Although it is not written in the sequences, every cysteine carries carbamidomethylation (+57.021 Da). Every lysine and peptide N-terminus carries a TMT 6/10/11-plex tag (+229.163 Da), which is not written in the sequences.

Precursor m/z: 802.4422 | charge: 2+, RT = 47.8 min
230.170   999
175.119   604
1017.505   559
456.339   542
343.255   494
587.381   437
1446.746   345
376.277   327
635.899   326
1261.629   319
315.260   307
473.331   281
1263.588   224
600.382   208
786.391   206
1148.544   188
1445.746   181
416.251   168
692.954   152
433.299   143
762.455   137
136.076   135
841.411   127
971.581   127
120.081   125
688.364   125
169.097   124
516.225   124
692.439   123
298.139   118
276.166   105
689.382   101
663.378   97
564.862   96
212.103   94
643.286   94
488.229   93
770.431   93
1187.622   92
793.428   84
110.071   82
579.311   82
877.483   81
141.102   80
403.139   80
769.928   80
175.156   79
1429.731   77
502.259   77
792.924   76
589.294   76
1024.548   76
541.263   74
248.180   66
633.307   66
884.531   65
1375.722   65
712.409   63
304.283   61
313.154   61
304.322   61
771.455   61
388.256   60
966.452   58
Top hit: ILMPSLSPTMER
Estimated confidence: 99%
Lower-ranked matches: n/a
Modifications: only the fixed ones | Molecular formula: C67[13C]4H123N16[15N]O20S2 | Cleavages seen: 5 of 11 | Measured neutral mass: 1602.870 Da | Order taken from the database: P4-S7, P8-E11
Fragment assignments: 175.119 y1, 230.170 intact tag, 315.260 a1, 343.255 b1, 456.339 b2, 587.381 b3, 633.307 y5, 971.581 b7, 1017.505 y9, 1148.544 y10, 1261.629 y11

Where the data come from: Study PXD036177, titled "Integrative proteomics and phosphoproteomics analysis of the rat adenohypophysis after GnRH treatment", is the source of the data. Taxonomy: Rattus norvegicus. The sample: material: adenohypophysis; multiplexed conditions: negative control and GnRH (gonadorelin) treated. Digestion: trypsin. Acquisition details: instrument Q Exactive HF, fragmentation HCD.